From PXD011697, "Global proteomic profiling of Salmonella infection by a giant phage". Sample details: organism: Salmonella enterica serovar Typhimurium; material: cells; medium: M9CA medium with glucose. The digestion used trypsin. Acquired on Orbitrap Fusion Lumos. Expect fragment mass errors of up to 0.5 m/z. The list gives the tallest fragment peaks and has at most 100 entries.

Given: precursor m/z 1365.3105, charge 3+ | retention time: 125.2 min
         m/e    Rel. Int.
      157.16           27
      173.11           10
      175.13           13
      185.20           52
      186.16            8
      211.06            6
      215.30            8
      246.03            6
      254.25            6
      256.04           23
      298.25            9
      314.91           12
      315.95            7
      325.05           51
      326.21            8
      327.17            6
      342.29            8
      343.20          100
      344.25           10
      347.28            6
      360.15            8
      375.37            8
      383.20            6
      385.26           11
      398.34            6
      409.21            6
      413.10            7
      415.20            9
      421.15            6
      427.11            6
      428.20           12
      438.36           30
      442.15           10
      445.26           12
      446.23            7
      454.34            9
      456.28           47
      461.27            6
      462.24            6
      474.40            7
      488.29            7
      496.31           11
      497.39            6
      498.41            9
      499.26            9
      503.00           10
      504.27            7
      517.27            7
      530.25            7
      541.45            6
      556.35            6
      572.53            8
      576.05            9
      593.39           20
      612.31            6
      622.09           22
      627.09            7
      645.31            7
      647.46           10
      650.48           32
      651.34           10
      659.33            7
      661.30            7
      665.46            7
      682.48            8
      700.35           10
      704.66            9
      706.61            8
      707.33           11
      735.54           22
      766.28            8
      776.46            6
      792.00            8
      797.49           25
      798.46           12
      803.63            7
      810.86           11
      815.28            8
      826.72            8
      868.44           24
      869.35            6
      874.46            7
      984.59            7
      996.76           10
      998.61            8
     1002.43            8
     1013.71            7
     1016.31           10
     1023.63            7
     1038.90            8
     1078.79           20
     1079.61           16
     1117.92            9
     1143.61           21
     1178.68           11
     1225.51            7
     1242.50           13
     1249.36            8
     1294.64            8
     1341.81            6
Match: ALASIEDFNDAFGTHFSDEEVDTIGGLVM(+15.99)QAFGHLPAR
Confidence: very high
PTMs: oxidation on M29
Molecular formula: C181H269N47O60S
Error: -1.6 ppm
Intensity explained: 49%
Bonds covered: 14 of 37
Observed mass: 4092.910 Da
Explained peaks:
| m/z | ion |
|---|---|
| 157.16 | a(2)+ |
| 175.13 | y(1)+ |
| 185.20 | b(2)+ |
| 256.04 | b(3)+ |
| 325.05 | y(3)-H2O+ or b(4)-H2O+ |
| 343.20 | y(3)+ or b(4)+ |
| 438.36 | b(5)-H2O+ or y(4)-H2O+ |
| 456.28 | y(4)+ or b(5)+ |
| 593.39 | y(5)+ |
| 622.09 | y(11)++ |
| 650.48 | y(6)+ |
| 651.34 | y(6)+ M+1 |
| 700.35 | b(7)+ |
| 735.54 | y(14)++ |
| 792.00 | y(15)++ |
| 797.49 | y(7)+ |
| 798.46 | y(7)+ M+1 |
| 868.44 | y(8)+ |
| 869.35 | y(8)+ M+1 |
| 1078.79 | y(20)++ |
| 1143.61 | y(10)+ |
| 1242.50 | y(11)+ |
| 1294.64 | b(12)+ |